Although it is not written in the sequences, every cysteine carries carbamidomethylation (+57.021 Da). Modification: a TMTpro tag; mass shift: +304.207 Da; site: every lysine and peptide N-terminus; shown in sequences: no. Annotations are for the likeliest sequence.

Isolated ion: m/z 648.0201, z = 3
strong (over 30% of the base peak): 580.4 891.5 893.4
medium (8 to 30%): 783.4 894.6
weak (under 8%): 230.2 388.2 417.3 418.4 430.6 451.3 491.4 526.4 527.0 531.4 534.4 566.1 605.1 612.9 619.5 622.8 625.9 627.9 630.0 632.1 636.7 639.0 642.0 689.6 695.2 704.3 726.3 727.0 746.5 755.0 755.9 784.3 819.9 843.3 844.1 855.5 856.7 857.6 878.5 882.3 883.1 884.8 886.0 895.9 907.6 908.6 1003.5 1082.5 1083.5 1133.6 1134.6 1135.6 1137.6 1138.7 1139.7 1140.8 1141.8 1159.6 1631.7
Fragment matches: 451.3: y(1), 491.4: b(1), 580.4: b(7) 2+, 642.0: precursor-H2O 3+, 689.6: b(9) 2+, 746.5: b(10) 2+, 783.4: y(4), 784.3: y(4) M+1, 843.3: b(4)-NH3, 844.1: b(4)-NH3 M+1, 1082.5: y(7), 1083.5: y(7) M+1, 1159.6: b(7)
Peptide call: WNVRPSDMSNK (firm, 99%)
Modified residues: only the fixed ones
Formula: C72[13C]14H138N20[15N]4O24S
Theoretical neutral mass: 1941.0388 Da
Bond coverage: 5 of 10
From protein: Tyrosine aminotransferase (Tat, Q8QZR1)
Position in protein: 41-51
Organism: Mus musculus
Observed mass: 1941.038 Da
Order taken from the database: N2-R4, P5-D7, M8-S9

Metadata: The sample was taken from Mus musculus. Conditions of this sample: material: liver; mixed channels: liver from 8 mouse strains (129S1/SvImJ, A/J, C57BL/6J, CAST/EiJ, NOD/ShiLtJ, NZO/HlLtJ, PWK/PhJ, WSB/EiJ). The proteins were cleaved with trypsin. Precursors were fragmented using CID; instrument: Orbitrap Eclipse. Fragment masses are of low resolution, good to about 0.5 m/z.